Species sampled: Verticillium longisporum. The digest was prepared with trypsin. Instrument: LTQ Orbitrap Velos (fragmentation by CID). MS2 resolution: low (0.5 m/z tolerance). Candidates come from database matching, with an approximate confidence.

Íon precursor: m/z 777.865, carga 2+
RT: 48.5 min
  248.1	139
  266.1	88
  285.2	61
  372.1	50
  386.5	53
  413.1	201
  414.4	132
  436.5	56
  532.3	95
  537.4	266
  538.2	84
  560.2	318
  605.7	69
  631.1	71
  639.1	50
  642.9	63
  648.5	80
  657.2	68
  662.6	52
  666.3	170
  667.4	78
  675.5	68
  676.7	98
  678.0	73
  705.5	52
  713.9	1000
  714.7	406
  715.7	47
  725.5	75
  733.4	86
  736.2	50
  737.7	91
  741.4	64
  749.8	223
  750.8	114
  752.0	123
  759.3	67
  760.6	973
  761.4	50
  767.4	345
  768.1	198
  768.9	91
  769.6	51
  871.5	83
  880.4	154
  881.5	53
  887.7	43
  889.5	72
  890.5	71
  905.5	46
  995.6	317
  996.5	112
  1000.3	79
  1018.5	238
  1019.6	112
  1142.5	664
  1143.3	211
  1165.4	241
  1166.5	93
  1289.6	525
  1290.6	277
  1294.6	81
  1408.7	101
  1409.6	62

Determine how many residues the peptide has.
The peptide has 13 residues.

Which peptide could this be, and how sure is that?
GAHFFDITEFQDK
Probability correct: 0.99

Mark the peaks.
537.4 → y4
666.3 → y5
767.4 → y6
880.4 → y7
995.6 → y8
1142.5 → y9
1289.6 → y10
713.9 → y11++
266.1 → b3
413.1 → b4
560.2 → b5
675.5 → b6
889.5 → b8
1018.5 → b9
1165.4 → b10
1408.7 → b12
372.1 → y3-H2O
248.1 → b3-H2O
657.2 → b6-H2O
871.5 → b8-H2O
532.3 → a5
538.2 → y4 13C
667.4 → y5 13C
881.5 → y7 13C
996.5 → y8 13C
1019.6 → b9 13C
1143.3 → y9 13C
1166.5 → b10 13C
1290.6 → y10 13C

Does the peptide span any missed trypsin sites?
No missed sites.

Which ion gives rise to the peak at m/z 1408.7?
m/z 1408.7 is b12: the first 12 residues (GAHFFDITEFQD), charge 1+.